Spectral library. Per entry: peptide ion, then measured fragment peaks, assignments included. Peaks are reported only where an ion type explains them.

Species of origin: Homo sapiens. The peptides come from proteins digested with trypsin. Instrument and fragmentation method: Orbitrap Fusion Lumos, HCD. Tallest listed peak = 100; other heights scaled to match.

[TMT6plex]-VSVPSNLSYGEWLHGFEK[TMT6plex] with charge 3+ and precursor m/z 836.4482
110.071=45% [immonium H] / 120.081=10% [immonium F]
136.075=21% [immonium Y] / 159.091=36% [immonium W]
195.087=8% [HG internal] / 201.123=7% [LS internal]
230.170=68% [tag ion] / 281.124=8% [PSN-H2O internal]
299.135=10% [PSN internal] / 301.245=10% [a_1]
329.239=13% [b_1] / 376.276=45% [y_1]
416.271=30% [b_2] / 423.738=50% [y_5 2+]
487.341=11% [a_3] / 505.318=18% [y_2]
515.339=63% [b_3] / 652.387=27% [y_3]
666.355=6% [y_9 2+] / 699.427=6% [b_5]
709.408=100% [y_4] / 813.467=36% [b_6]
830.782=8% [p-NH3 3+] / 846.468=76% [y_5]
926.549=21% [b_7] / 959.554=22% [y_6]
995.570=16% [b_8-H2O] / 1013.583=21% [b_8]
1145.639=9% [y_7]
Chance of being right: 0.99